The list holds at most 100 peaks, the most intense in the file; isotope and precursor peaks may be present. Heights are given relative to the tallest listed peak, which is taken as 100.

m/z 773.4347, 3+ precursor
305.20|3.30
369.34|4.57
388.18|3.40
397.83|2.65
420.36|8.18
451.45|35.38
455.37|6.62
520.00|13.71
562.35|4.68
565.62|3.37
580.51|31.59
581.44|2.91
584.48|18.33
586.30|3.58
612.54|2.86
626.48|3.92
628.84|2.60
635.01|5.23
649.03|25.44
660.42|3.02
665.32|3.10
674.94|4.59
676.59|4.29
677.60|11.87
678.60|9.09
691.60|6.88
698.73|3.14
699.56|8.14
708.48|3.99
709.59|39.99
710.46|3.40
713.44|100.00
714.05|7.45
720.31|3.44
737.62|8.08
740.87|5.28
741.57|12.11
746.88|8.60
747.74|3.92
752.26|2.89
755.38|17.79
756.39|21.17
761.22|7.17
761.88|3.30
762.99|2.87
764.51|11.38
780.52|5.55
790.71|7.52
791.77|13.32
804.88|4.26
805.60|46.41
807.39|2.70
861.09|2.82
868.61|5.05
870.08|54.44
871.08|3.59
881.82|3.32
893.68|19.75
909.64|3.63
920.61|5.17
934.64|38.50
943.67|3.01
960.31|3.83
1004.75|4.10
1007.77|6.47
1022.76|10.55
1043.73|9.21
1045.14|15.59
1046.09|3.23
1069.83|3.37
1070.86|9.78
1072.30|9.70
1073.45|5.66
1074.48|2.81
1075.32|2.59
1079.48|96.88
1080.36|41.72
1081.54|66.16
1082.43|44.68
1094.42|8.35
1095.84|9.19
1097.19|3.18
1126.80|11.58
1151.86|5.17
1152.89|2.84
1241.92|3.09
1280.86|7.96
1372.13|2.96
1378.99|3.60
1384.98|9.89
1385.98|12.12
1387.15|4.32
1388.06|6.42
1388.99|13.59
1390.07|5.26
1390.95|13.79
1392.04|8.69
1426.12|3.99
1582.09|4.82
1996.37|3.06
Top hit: (tmtpro)-K(tmtpro)TAEEEELAEEK(tmtpro) (firm)
Modified residues: a TMTpro tag on the N-terminus, a TMTpro tag on K1 and a TMTpro tag on K12
Molecular formula: C82[13C]21H171N17[15N]6O35
Calculated mass: 2317.2835 Da
Mass error: -0.5 ppm
Protein match: Nucleolar protein 8 (NOL8, Q76FK4)
Protein's organism: Homo sapiens
Annotated peaks:
- 369.34: b1(2+)
- 451.45: y1
- 520.00: b4(2+)
- 580.51: y2
- 581.44: y2+i
- 584.48: b5(2+)
- 649.03: b6(2+)
- 691.60: y3-H2O
- 709.59: y3
- 710.46: y3+i
- 713.44: b7(2+)
- 737.62: b1
- 780.52: y4
- 791.77: y11(2+)
- 805.60: b9(2+)
- 870.08: b10(2+)
- 881.82: a3
- 893.68: y5
- 909.64: b3
- 934.64: b11(2+)
- 1022.76: y6
- 1151.86: y7
- 1152.89: y7+i
- 1280.86: y8

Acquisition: The sample was prepared from Homo sapiens. Recorded for this sample: strain: HEK293T; material: cell lysate, soluble fraction after heating; treatment: thermal gradient 42-62 °C (PISA). Protease for the digest: trypsin. Acquisition details: instrument Orbitrap Eclipse, fragmentation CID. Expect fragment mass errors of up to 0.5 m/z.